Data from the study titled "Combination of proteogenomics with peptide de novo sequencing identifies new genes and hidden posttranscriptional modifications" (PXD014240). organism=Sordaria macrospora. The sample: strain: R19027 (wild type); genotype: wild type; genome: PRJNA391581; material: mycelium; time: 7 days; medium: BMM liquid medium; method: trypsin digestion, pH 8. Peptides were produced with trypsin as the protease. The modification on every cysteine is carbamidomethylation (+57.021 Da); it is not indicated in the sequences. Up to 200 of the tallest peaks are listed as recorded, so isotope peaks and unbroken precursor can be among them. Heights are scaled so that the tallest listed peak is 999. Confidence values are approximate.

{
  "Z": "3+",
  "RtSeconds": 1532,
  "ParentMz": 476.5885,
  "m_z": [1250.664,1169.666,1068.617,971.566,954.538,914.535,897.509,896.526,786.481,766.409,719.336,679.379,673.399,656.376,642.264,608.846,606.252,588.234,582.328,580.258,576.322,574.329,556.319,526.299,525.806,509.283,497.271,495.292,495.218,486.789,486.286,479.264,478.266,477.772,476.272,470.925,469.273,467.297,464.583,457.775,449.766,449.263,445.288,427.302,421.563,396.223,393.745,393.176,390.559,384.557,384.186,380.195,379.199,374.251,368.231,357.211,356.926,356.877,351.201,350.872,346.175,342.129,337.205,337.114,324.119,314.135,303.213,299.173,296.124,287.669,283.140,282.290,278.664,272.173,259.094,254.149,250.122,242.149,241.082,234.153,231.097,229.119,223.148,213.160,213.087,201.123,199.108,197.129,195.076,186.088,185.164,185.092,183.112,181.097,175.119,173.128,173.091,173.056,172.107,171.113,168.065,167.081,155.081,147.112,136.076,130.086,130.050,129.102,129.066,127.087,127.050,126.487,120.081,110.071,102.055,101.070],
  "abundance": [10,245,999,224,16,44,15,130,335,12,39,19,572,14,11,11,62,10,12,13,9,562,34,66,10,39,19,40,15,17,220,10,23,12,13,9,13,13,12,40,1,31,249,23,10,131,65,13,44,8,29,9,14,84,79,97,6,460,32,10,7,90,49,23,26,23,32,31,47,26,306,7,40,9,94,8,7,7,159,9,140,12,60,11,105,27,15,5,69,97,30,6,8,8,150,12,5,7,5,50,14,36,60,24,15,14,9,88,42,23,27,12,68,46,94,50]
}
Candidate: EETPGQIVEAAKR (high, 99%)
Modifications: none
Formula: C60H102N18O22
Monoisotopic mass: 1426.7416 Da
Error: +1.4 ppm
Species: Sordaria macrospora
Neutral mass: 1426.744 Da
Ion assignments:
ion	m/z
y10	1068.62
y6	673.40
y5	574.33
y10+++	356.88
y7	786.48
internal PGQ	283.14
y4	445.29
y11	1169.67
y9	971.57
y9++	486.29
b2-H2O	241.08
y1	175.12
a2	231.10
internal PGQI	396.22
y8-H2O	896.53
y10+++ isotope	357.21
internal GQ	186.09
a1	102.06
b2	259.09
b3-H2O	342.13
y3	374.25
y10-NH3++	526.30
y7++	393.75
internal PG	155.08
y4++	223.15
internal TP-CO	171.11
imm(Q)	101.07
y6++	337.21
y8	914.54
y11+++	390.56
internal PGQIV	495.29
y8++	457.78
y5-H2O++	278.66
y5-H2O	556.32
y2	303.21
y8-NH3++	449.26
internal GQI	299.17
internal IV-CO	185.16
internal TPGQ	384.19
internal VE-CO	201.12
y5++	287.67
internal PG-CO	127.09
y9++ isotope	486.79
y9-NH3	954.54
y8-NH3	897.51
internal TP	199.11
y6-NH3	656.38
internal VE	229.12
internal IV	213.16
y10-H2O++	525.81
internal TP-H2O	181.10
internal QI	242.15
y8-NH3++ isotope	449.77